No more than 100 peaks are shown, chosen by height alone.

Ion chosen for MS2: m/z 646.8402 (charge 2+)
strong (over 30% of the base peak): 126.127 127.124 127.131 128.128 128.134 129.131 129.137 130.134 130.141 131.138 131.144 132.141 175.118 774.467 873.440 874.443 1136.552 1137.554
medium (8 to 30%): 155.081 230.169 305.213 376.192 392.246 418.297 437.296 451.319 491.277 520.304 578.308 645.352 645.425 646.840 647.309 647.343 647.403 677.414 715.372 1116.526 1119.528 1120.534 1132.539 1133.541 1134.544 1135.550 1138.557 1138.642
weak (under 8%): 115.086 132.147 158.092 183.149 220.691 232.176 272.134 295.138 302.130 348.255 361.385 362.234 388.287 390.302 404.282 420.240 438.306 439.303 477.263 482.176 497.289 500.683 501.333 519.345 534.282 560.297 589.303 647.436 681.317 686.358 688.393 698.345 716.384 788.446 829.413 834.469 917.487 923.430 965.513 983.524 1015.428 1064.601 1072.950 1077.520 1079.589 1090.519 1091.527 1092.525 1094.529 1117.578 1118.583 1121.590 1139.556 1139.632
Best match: [+304.2071]-DGTPLESNR
How sure: 95%
Other contenders: none in contention
Mods: a TMTpro tag on the N-terminus | Calculated monoisotopic mass: 1291.6693 Da | Mass error: -2.7 ppm | Explained intensity: 66% | Neutral mass: 1291.666 Da
Fragment ions: 126.127 is reporter ion, 127.124 is reporter ion, 127.131 is reporter ion, 128.128 is reporter ion, 128.134 is reporter ion, 129.131 is reporter ion, 129.137 is reporter ion, 130.134 is reporter ion, 130.141 is reporter ion, 131.138 is reporter ion, 131.144 is reporter ion, 132.141 is reporter ion, 132.147 is reporter ion, 158.092 is y(1)-NH3, 175.118 is y(1), 272.134 is y(2)-NH3, 305.213 is tag ion, 376.192 is y(3), 392.246 is a(1), 420.240 is b(1), 477.263 is b(2), 560.297 is b(3)-H2O, 578.308 is b(3), 646.840 is prec++, 647.343 is prec++ 13C, 698.345 is y(6)-NH3, 715.372 is y(6), 788.446 is b(5), 873.440 is y(8), 874.443 is y(8) 13C, 917.487 is b(6)

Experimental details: Organism: Homo sapiens. Conditions of this sample: strain: IMR-90; material: lung fibroblast culture supernatant (secretome); method: TMT multiplexed, Orbitrap Fusion Lumos; extract: tryptic peptides. The enzyme used for digestion was trypsin.